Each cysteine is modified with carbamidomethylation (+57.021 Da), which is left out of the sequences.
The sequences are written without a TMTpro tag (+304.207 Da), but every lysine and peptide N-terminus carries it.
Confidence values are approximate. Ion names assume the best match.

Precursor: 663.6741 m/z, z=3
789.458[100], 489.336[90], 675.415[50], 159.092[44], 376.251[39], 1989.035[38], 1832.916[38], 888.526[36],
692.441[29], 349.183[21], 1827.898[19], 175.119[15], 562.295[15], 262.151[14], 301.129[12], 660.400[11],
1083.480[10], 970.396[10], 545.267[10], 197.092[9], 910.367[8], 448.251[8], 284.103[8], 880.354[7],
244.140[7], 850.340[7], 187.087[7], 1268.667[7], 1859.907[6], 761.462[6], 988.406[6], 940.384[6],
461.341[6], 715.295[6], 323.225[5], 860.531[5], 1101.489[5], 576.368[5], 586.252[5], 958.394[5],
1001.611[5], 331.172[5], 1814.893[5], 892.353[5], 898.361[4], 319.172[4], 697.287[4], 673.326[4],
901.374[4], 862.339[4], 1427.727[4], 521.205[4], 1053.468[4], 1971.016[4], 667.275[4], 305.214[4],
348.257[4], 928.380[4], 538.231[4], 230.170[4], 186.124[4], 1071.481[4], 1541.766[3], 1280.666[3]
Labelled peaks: y1 +R (175.12) | y2 +S (262.15) | y3 +S (349.18) | y4 +V (448.25) | y5 +N (562.30) | y6 +E(al) (715.30) | y7 +W (901.37) | y8 +S (988.41) | y9 +I (1101.49) | b1 +A (376.25) | b2 +I (489.34) | b3 +W (675.42) | b4 +N (789.46) | b5 +V (888.53) | b6 +I (1001.61) | b9 +SWE(al) (1427.73) | b10 +N (1541.77) | b13 +VSS (1814.89) | y2-H2O (244.14) | y3-H2O (331.17) | y5-NH3 (545.27) | y6-H2O (697.29) | y8-H2O (970.40) | y9-H2O (1083.48) | a1 (348.26) | a2 (461.34) | a4 (761.46) | a5 (860.53) | internal WN (301.13) | immonium W (159.09) | tag ion (305.21)
Suggested sequence: AIWNVISWENVSSR, carrying an aluminium ion in place of three protons (+23.958 Da) at an undetermined site, probability 90%
Organism: Python bivittatus; Measured neutral mass: 1988.000 Da

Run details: Derived from Python bivittatus. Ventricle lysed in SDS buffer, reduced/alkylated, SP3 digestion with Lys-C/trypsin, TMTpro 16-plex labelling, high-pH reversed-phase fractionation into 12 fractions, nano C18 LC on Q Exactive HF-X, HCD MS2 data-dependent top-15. Experimental condition: material: heart ventricle tissue; mixed: pooled feeding timepoints (TMT multiplex). Enzyme used for proteolysis: trypsin. The peptides were measured on Q Exactive HF-X. These are deconvoluted peaks, so an ion of higher charge, the precursor included, can appear at its 1+ m/z.